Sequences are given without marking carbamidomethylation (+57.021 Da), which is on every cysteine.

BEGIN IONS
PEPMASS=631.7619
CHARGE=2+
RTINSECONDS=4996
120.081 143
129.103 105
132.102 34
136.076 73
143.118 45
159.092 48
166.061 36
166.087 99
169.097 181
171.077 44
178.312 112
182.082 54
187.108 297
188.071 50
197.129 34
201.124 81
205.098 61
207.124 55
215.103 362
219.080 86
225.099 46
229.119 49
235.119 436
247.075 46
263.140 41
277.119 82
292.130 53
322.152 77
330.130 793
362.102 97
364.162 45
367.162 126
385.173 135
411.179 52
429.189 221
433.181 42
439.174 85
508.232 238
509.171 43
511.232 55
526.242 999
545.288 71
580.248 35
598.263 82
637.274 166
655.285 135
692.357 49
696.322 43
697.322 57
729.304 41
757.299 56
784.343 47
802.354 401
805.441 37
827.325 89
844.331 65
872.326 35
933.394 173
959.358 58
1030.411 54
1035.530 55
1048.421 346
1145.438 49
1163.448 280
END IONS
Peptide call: VDDMFEPHSW, 0.99
Mods: none
Elemental formula: C57H75N13O18S
Precursor error: +1.5 ppm
Matched intensity: 73%
Cleavages seen: 9 of 9
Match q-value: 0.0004
Organism: Homo sapiens
Cleavage: one end was not made by the enzyme
Explained peaks:
| m/z | ion |
|---|---|
| 120.081 | imm. F |
| 159.092 | imm. W |
| 187.108 | a(2) |
| 205.098 | y(1) |
| 207.124 | int. PH-CO |
| 215.103 | b(2) |
| 219.080 | int. DM-CO |
| 225.099 | int. HS |
| 235.119 | int. PH |
| 247.075 | int. DM |
| 277.119 | int. FE |
| 292.130 | y(2) |
| 322.152 | int. PHS |
| 330.130 | b(3) |
| 362.102 | int. DDM |
| 364.162 | int. EPH |
| 411.179 | y(3)-H2O |
| 429.189 | y(3) |
| 508.232 | y(4)-H2O |
| 509.171 | int. DDMF |
| 511.232 | int. FEPH |
| 526.242 | y(4) |
| 637.274 | y(5)-H2O |
| 655.285 | y(5) |
| 784.343 | y(6)-H2O |
| 802.354 | y(6) |
| 933.394 | y(7) |
| 1030.411 | y(8)-H2O |
| 1048.421 | y(8) |
| 1145.438 | y(9)-H2O |
| 1163.448 | y(9) |

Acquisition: Sample species: Homo sapiens. Sample conditions: method: Orbitrap Fusion Lumos, chymotrypsin digest, EThcD. The protease here was chymotrypsin. Fragmented using HCD.